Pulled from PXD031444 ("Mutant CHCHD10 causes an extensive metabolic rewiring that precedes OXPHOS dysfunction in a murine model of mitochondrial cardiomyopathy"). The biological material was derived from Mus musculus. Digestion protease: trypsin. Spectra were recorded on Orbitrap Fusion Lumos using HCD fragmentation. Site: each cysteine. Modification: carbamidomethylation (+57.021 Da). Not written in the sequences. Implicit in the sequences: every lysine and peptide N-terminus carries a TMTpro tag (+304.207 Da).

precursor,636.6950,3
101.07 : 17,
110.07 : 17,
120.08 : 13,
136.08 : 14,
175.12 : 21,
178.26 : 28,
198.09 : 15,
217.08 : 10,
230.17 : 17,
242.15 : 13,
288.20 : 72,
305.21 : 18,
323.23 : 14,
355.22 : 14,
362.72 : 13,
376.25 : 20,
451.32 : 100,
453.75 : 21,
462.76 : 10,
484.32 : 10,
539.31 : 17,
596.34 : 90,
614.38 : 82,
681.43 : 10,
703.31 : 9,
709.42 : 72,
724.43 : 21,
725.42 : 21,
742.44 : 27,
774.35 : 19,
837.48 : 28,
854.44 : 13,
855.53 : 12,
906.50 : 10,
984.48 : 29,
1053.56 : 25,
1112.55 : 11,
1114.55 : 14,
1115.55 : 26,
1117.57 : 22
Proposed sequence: AYGLQSELQYK
Confidence: near certain
Elemental formula: C75[13C]14H140N16[15N]4O25
Monoisotopic mass: 1907.0650 Da
Mass error: -0.9 ppm
Intensity explained: 60%
Bond coverage: 9 of 10
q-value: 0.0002
Source protein: Nebulin-related-anchoring protein (Nrap, Q80XB4)
Protein positions: 671-681
Organism: Mus musculus
Order not fixed by the main ion series: S6-E7
Ions assigned:
101.07 : 17 <Q immonium>,
110.07 : 17 <unknown>,
120.08 : 13 <unknown>,
136.08 : 14 <Y immonium>,
175.12 : 21 <unknown>,
178.26 : 28 <unknown>,
198.09 : 15 <unknown>,
217.08 : 10 <int. SE>,
230.17 : 17 <unknown>,
242.15 : 13 <int. LQ>,
288.20 : 72 <unknown>,
305.21 : 18 <cleaved tag>,
323.23 : 14 <unknown>,
355.22 : 14 <unknown>,
362.72 : 13 <unknown>,
376.25 : 20 <b1>,
451.32 : 100 <y1>,
453.75 : 21 <unknown>,
462.76 : 10 <unknown>,
484.32 : 10 <unknown>,
539.31 : 17 <b2>,
596.34 : 90 <b3>,
614.38 : 82 <y2>,
681.43 : 10 <a4>,
703.31 : 9 <unknown>,
709.42 : 72 <b4>,
724.43 : 21 <y3-H2O>,
725.42 : 21 <y3-NH3>,
742.44 : 27 <y3>,
774.35 : 19 <unknown>,
837.48 : 28 <b5>,
854.44 : 13 <unknown>,
855.53 : 12 <y4>,
906.50 : 10 <b6-H2O>,
984.48 : 29 <unknown>,
1053.56 : 25 <b7>,
1112.55 : 11 <unknown>,
1114.55 : 14 <unknown>,
1115.55 : 26 <unknown>,
1117.57 : 22 <unknown>